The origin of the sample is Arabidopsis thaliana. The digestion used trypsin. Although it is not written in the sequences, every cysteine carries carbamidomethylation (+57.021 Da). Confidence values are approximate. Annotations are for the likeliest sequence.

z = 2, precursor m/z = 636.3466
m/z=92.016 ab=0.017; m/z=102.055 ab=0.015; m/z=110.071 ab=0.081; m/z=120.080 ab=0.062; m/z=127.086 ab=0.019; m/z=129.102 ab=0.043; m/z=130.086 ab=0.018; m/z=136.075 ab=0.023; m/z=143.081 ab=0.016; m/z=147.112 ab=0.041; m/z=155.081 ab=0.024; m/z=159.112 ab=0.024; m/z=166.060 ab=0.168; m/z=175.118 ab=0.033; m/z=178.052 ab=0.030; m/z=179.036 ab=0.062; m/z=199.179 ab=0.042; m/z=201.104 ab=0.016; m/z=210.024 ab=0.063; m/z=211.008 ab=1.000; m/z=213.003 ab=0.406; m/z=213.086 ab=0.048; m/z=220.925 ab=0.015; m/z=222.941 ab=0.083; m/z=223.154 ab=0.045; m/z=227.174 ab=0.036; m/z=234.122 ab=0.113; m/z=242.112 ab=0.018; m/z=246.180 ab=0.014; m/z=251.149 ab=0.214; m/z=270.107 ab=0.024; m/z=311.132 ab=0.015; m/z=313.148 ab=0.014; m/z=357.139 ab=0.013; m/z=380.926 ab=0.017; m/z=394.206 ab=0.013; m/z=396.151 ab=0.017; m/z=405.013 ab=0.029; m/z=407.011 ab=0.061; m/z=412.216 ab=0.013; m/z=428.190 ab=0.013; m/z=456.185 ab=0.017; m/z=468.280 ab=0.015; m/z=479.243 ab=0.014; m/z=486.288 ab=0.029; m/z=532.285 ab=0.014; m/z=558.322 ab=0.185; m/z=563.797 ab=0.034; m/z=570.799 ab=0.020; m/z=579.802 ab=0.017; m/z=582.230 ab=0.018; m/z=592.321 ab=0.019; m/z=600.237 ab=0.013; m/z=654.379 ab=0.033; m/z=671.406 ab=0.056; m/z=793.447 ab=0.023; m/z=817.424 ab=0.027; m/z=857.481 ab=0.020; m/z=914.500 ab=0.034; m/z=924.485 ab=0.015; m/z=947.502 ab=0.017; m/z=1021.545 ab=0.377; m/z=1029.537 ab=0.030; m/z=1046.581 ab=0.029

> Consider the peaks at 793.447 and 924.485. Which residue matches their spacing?
Gap: 131.038 | Match: methionine (M) | Residue mass: 131.040

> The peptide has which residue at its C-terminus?
Arginine, i.e. R.

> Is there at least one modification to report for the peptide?
Nope.

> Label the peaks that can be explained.
Imm-H	110.071
Imm-Y	136.075
y1	175.118
a2	223.154
b2	251.149
b4	479.243
y10-H2O++	570.799
y10++	579.802
y7	793.447
y8	924.485
y9	1021.545

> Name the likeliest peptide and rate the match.
IHPMTIIAGYR
Assignment confidence: 0.90

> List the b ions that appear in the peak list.
b2 and b4.

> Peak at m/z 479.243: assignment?
That's b4 at m/z 479.243, in other words the first 4 residues (IHPM), charge 1+.

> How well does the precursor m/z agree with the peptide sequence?
The calculated m/z equals 636.3501; accordingly, the error equals -5.5 ppm.